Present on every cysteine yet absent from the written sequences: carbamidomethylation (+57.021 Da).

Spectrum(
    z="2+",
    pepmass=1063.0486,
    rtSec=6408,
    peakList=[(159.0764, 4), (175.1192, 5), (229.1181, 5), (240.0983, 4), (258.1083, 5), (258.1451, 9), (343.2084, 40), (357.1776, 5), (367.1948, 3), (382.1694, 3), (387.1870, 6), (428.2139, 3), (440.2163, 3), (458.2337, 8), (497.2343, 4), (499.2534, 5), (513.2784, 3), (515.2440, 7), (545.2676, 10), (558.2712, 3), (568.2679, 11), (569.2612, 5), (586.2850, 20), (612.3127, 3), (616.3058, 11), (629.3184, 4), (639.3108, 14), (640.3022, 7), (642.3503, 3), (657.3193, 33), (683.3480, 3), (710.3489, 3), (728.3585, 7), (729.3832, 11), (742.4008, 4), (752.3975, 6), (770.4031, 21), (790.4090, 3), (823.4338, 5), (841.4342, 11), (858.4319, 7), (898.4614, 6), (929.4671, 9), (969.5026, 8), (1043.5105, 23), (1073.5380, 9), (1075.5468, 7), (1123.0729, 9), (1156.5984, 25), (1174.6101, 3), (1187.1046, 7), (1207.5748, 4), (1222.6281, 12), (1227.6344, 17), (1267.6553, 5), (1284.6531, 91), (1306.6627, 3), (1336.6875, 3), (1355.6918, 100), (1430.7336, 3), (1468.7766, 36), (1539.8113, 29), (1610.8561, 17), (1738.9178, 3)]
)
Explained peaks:
y1 +R	175.1192
y3 +PA	343.2084
y4 +D	458.2337
y5 +S	545.2676
y6 +A	616.3058
y7 +L	729.3832
y8 +E	858.4319
y9 +A	929.4671
y10 +N	1043.5105
y11 +L	1156.5984
y12 +A	1227.6344
y13 +G	1284.6531
y14 +A	1355.6918
y15 +I	1468.7766
y16 +A	1539.8113
y17 +A	1610.8561
y18 +Q	1738.9178
b2 +SA	159.0764
b3 +V	258.1451
b4 +E	387.1870
b5 +Q	515.2440
b6 +A	586.2850
b7 +A	657.3193
b8 +I	770.4031
b9 +A	841.4342
b10 +G	898.4614
b11 +A	969.5026
b14 +LNA	1267.6553
b5-H2O	497.2343
b6-H2O	568.2679
b6-NH3	569.2612
b7-H2O	639.3108
b8-H2O	752.3975
b9-H2O	823.4338
int. VE	229.1181
int. EQ-H2O	240.0983
int. EQ	258.1083
int. VEQ	357.1776
int. AVEQ	428.2139
Best candidate: SAVEQAAIAGALNAELASDPAR [99%]
Molecular formula: C89H149N27O33; Theoretical neutral mass: 2124.0811 Da; Precursor error: +0.7 ppm; Share of listed intensity explained: 84%; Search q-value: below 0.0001

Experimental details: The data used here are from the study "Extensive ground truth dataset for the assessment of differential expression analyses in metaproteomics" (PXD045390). Enzymatic digestion was performed using trypsin. The fragmentation method was HCD, and the measurements were made on Orbitrap Exploris 480.